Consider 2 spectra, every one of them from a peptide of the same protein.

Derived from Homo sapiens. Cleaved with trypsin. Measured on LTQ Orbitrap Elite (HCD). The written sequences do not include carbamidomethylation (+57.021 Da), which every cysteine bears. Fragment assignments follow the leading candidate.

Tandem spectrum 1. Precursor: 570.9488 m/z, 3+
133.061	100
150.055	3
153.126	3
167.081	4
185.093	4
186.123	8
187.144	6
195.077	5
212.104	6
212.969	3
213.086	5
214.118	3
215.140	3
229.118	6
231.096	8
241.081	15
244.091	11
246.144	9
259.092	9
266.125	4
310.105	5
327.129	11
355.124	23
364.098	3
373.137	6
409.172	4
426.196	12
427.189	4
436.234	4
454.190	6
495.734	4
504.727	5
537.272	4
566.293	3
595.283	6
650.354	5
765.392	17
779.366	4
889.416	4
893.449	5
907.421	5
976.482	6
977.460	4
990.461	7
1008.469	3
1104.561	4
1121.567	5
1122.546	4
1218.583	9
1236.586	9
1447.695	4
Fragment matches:
| m/z | ion |
|---|---|
| 133.06 | y_1 |
| 246.14 | y_2 |
| 259.09 | b_2 |
| 373.14 | b_3 |
| 779.37 | b_7 |
| 907.42 | b_8 |
| 1008.47 | b_9 |
| 1121.57 | b_10 |
| 1236.59 | b_11 |
| 229.12 | y_2-NH3 |
| 241.08 | b_2-H2O |
| 355.12 | b_3-H2O |
| 454.19 | b_4-H2O |
| 889.42 | b_8-H2O |
| 990.46 | b_9-H2O |
| 495.73 | b_9-H2O²⁺ |
| 1218.58 | b_11-H2O |
| 1447.70 | b_13-H2O |
| 231.10 | a_2 |
| 186.12 | int. NV-CO |
| 187.14 | int. TL-CO |
| 214.12 | int. NV |
| 215.14 | int. TL |
| 244.09 | int. EN |
| 266.13 | int. HQ |
Likeliest peptide: EENVGLHQTLDQTLN
Assignment confidence: 0.99

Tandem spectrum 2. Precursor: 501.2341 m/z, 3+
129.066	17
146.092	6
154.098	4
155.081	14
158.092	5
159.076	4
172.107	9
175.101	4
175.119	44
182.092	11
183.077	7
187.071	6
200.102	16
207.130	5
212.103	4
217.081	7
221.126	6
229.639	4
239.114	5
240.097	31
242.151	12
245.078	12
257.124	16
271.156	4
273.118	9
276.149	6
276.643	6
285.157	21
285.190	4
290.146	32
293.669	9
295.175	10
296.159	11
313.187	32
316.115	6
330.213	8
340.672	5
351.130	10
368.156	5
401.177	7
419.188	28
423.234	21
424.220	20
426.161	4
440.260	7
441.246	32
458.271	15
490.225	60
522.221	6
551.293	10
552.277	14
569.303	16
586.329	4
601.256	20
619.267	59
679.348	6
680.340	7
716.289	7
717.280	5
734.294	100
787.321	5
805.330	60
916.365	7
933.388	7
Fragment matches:
| m/z | ion |
|---|---|
| 175.12 | y_1 |
| 290.15 | y_2 |
| 419.19 | y_3 |
| 490.23 | y_4 |
| 619.27 | y_5 |
| 734.29 | y_6 |
| 805.33 | y_7 |
| 933.39 | y_8 |
| 200.10 | b_2 |
| 313.19 | b_3 |
| 441.25 | b_4 |
| 569.30 | b_5 |
| 158.09 | y_1-NH3 |
| 273.12 | y_2-NH3 |
| 401.18 | y_3-H2O |
| 601.26 | y_5-H2O |
| 716.29 | y_6-H2O |
| 787.32 | y_7-H2O |
| 916.37 | y_8-NH3 |
| 522.22 | y_9-H2O²⁺ |
| 182.09 | b_2-H2O |
| 183.08 | b_2-NH3 |
| 295.18 | b_3-H2O |
| 296.16 | b_3-NH3 |
| 423.23 | b_4-H2O |
| 424.22 | b_4-NH3 |
| 551.29 | b_5-H2O |
| 552.28 | b_5-NH3 |
| 679.35 | b_6-H2O |
| 680.34 | b_6-NH3 |
| 172.11 | a_2 |
| 285.19 | a_3 |
| 159.08 | int. AD-CO |
| 187.07 | int. AD |
| 217.08 | int. DE-CO |
| 242.15 | int. LQ |
| 245.08 | int. DE |
| 257.12 | int. QQ |
| 316.12 | int. ADE |
Likeliest peptide: QALQQQADEAEDR
Assignment confidence: 0.99

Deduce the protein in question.
Tropomyosin alpha-4 chain (TPM4, P67936).

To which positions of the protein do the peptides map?
QALQQQADEAEDR (15-27), EENVGLHQTLDQTLN (229-243).

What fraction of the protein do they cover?
They cover 11% of the protein, 28 of its 248 residues.